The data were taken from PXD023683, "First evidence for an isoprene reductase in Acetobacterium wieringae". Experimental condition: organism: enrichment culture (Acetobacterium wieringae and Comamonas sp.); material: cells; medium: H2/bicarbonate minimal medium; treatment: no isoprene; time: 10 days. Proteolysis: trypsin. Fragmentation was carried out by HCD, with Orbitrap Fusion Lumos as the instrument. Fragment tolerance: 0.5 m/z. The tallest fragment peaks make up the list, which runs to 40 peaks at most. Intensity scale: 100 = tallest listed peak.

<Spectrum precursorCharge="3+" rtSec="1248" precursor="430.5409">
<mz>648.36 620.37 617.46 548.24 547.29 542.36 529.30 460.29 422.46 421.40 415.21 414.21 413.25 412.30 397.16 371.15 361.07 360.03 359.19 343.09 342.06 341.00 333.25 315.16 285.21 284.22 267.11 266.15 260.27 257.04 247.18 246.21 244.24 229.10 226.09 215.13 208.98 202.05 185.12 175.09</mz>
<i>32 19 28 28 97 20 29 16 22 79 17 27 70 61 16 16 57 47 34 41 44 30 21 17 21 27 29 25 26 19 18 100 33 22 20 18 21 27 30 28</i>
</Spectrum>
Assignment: GNDKNLTGEDAR - near certain, 99%
Mods: none
Formula: C50H84N18O22
Theoretical neutral mass: 1288.6008 Da
Precursor mass error: +0.1 ppm
Intensity explained: 24%
Backbone bonds with an ion: 5 of 11
Precursor neutral mass: 1288.601 Da
Assignments: y1 at 175.09 | y2 at 246.21 | b5 at 529.30 | y5 at 547.29 | y5+i at 548.24 | y6 at 648.36